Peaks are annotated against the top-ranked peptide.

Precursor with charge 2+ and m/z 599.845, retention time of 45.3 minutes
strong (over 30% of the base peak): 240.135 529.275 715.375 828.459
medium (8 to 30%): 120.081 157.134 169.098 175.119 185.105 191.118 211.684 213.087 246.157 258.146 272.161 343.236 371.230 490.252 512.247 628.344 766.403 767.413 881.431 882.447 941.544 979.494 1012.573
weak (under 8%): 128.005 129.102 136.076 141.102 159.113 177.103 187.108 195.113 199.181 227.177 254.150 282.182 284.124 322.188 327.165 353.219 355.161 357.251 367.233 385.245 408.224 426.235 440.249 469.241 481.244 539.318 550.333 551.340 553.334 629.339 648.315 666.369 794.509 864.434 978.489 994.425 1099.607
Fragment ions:
175.119,y1 +R
246.157,y2 +A
529.275,y5 +PGE
628.344,y6 +V
715.375,y7 +S
828.459,y8 +I
941.544,y9 +I
1012.573,y10 +A
1099.607,y11 +S
187.108,b2 +VS
258.146,b3 +A
371.230,b4 +I
512.247,y5-NH3
169.098,b2-H2O
240.135,b3-H2O
353.219,b4-H2O
553.334,b6-H2O
159.113,a2
343.236,a4
199.181,internal-II-CO
227.177,internal-II
254.150,internal-VPG
272.161,internal-SAI
284.124,internal-PGE
355.161,internal-PGEA
385.245,internal-SAII
Interpretation: VSAIISVPGEAR 0.99
PTMs: none; Molecular formula: C52H91N15O17; Share of listed intensity explained: 70%; Bond coverage: 9 of 11; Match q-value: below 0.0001; From protein: Excinuclease ABC subunit A (BruAb1_0841, Q57DS6); Protein positions: 96-107; Species: Brucella abortus; Precursor neutral mass: 1197.675 Da

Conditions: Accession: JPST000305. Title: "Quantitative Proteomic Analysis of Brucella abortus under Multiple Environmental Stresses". Sampled organism(s): Brucella abortus. Conditions of this sample: strain: 104-M; material: cells. The peptides come from proteins digested with trypsin. These spectra were measured on Q Exactive.